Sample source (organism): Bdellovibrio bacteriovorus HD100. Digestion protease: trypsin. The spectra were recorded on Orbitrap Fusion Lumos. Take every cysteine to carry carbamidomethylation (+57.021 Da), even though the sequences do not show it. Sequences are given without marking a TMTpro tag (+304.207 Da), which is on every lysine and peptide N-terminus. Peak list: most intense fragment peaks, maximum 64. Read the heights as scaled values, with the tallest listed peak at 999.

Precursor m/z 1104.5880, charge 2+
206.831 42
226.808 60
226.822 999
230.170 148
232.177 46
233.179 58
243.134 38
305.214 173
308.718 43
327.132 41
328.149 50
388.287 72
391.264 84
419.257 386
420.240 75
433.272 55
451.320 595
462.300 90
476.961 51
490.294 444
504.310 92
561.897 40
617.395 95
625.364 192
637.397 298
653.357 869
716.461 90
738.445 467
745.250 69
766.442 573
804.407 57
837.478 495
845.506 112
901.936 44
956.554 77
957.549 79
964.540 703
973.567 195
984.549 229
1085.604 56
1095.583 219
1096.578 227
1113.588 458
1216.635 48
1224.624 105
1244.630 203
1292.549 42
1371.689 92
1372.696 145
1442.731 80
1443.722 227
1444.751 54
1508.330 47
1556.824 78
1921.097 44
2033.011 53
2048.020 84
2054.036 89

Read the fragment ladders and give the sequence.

The precursor, m/z 1104.5880 with charge state 2+, has neutral mass 2207.161 Da.

For the y series, read from the C-terminus and start from water plus a proton (19.018):
y1 451.320: +432.302 = K(+304.21)
y2 637.397: +186.077 = W
y3 738.445: +101.048 = T
y5 964.540: +226.095 = a gap, perhaps E + P
y6 1095.583: +131.043 = M
y7 1224.624: +129.041 = E
y8 1371.689: +147.065 = F
y9 1442.731: +71.042 = A
Gap between the last y ion and the whole peptide (MH+): 765.44 = a gap of unknown composition

For the b series, read from the N-terminus and start from a proton (1.007):
b1 419.257: +418.250 = N with the terminal +304.21
b2 490.294: +71.037 = A
b3 653.357: +163.063 = Y
b4 766.442: +113.085 = L/I
b5 837.478: +71.036 = A
b6 984.549: +147.071 = F
b7 1113.588: +129.039 = E
b8 1244.630: +131.042 = M

Combined: NAYLAFEM[gap 226.095]TWK. These steps give only the mass of each gap. Leu and Ile weigh the same, so both are written L.

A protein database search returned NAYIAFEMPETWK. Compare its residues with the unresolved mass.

226.095 = PE (calculated 226.095)
Total: 2207.158 Da calculated, 2207.161 Da from the precursor.

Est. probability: 99%
Peak labels: y1 = 451.320, y2 = 637.397, y3 = 738.445, y5 = 964.540, y6 = 1095.583, y7 = 1224.624, y8 = 1371.689, y9 = 1442.731, b1 = 419.257, b2 = 490.294, b3 = 653.357, b4 = 766.442, b5 = 837.478, b6 = 984.549, b7 = 1113.588, b8 = 1244.630, a1 = 391.264, a2 = 462.300, a3 = 625.364, a6 = 956.554, a8 = 1216.635, PET internal = 328.149, cleaved tag = 305.214, a6 13C = 957.549, y6 13C = 1096.578, y8 13C = 1372.696